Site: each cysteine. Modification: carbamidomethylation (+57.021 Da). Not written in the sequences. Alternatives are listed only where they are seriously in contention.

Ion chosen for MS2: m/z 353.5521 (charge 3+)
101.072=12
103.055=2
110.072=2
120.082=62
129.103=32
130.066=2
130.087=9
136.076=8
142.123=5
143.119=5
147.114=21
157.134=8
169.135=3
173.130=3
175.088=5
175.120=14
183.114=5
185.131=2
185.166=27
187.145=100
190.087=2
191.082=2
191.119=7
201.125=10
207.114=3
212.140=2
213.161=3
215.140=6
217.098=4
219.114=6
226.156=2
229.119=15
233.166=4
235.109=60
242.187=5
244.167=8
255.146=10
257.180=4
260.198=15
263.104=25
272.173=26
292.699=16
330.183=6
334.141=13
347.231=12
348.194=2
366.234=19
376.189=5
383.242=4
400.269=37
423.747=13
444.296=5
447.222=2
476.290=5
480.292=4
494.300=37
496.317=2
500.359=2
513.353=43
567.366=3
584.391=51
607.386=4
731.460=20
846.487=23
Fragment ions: 175.120 y1, 272.173 y2, 400.269 y3, 513.353 y4, 257.180 y4^2+, 584.391 y5, 292.699 y5^2+, 731.460 y6, 366.234 y6^2+, 846.487 y7, 423.747 y7^2+, 480.292 y8^2+, 213.161 b2, 255.146 y2-17, 383.242 y3-17, 567.366 y5-17, 185.166 a2, 157.134 internal AI-28, 185.131 internal AI, 191.119 internal FA-28, 201.125 internal ID-28, 219.114 internal FA, 226.156 internal KP, 229.119 internal ID, 235.109 internal DF-28, 242.187 internal IK, 263.104 internal DF, 334.141 internal DFA, 376.189 internal IDF, 120.082 Imm-F
Ranked matches:
1) VIDFAIKPR [firm]
Modified residues: none
Monoisotopic mass: 1057.6284 Da
Precursor error: +5.7 ppm
Share of listed intensity explained: 61%
Cleavages seen: 8 of 8
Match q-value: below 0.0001
Protein: Probable electron transfer flavoprotein subunit beta (CAALFM_CR09510CA, A0A1D8PTZ6)
Location: 14-22

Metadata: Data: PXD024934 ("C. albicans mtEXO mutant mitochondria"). The sample was prepared from Candida albicans. Conditions of this sample: material: isolated mitochondria; extract: FASP trypsin digest. Proteins were proteolysed with trypsin. The instrument in this experiment was LTQ Orbitrap Elite; ions were fragmented by HCD.